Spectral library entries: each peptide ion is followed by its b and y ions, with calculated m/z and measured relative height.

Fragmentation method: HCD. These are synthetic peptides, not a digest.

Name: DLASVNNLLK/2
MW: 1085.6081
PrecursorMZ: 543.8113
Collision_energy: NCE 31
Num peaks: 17
147.113 14 y1
229.118 100 b2
260.197 7 y2
300.155 16 b3
350.721 1 y6^2+
373.281 6 y3
387.187 4 b4
394.237 2 y7^2+
429.756 1 y8^2+
486.298 1 y9^2+
487.324 6 y4
601.367 25 y5
700.435 18 y6
787.467 55 y7
827.426 1 b8
858.504 76 y8
940.510 1 b9

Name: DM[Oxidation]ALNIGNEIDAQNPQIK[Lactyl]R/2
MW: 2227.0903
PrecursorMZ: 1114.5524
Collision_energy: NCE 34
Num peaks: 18
175.119 47 y1
263.070 53 b2
334.107 96 b3
375.235 29 y2
447.191 27 b4
488.319 13 y3
561.234 19 b5
674.318 15 b6
713.430 65 y5
827.473 37 y6
955.532 14 y7
1026.569 56 y8
1141.596 52 y9
1254.680 28 y10
1383.723 16 y11
1554.787 100 y13
1667.871 15 y14
1781.914 24 y15

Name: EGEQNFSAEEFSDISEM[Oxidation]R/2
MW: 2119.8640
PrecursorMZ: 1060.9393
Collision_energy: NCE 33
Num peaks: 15
175.119 52 y1
187.071 24 b2
322.154 30 y2
444.173 29 b4
451.197 18 y3
538.229 78 y4
651.313 53 y5
766.340 21 y6
853.372 57 y7
1000.440 57 y8
1129.483 68 y9
1258.526 62 y10
1329.563 93 y11
1416.595 100 y12
1563.663 36 y13

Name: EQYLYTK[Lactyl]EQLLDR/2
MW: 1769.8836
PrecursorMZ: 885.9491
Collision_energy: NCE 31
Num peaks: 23
175.119 65 y1
258.108 92 b2
290.146 23 y2
403.230 13 y3
421.172 53 b3
487.269 6 y7^2+
516.314 14 y4
534.256 10 b4
537.793 3 y8^2+
619.325 9 y9^2+
644.373 27 y5
675.867 1 y10^2+
697.319 2 b5
757.398 1 y11^2+
773.415 27 y6
973.531 44 y7
998.483 3 b7
1074.579 95 y8
1237.642 100 y9
1255.584 3 b9
1350.726 36 y10
1481.752 1 b11
1513.790 25 y11

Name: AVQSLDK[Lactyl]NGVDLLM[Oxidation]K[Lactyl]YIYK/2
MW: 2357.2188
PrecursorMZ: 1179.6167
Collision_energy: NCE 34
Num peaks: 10
147.113 94 y1
171.113 78 b2
299.171 83 b3
310.176 100 y2
386.203 50 b4
423.260 41 y3
586.324 59 y4
786.440 66 y5
933.475 48 y6
1046.559 43 y7

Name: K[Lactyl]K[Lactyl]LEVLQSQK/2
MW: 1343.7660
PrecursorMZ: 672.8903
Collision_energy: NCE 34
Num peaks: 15
147.113 26 y1
275.171 9 y2
362.203 55 y3
401.239 55 b2
490.262 20 y4
492.292 5 b7^2+
514.324 26 b3
603.346 29 y5
643.366 13 b4
702.414 22 y6
742.435 13 b5
831.457 30 y7
944.541 100 y8
983.577 26 b7
1144.657 23 y9

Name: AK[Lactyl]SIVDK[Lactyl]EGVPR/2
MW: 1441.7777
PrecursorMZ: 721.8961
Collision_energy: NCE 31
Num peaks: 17
175.119 43 y1
272.160 100 b2
359.193 27 b3
428.262 17 y4
436.727 1 y7^2+
472.277 5 b4
557.304 11 y5
571.345 1 b5
586.320 1 y10^2+
757.420 10 y6
872.447 28 y7
886.488 3 b7
971.516 51 y8
1072.552 6 b9
1084.600 16 y9
1171.620 70 b10
1171.632 70 y10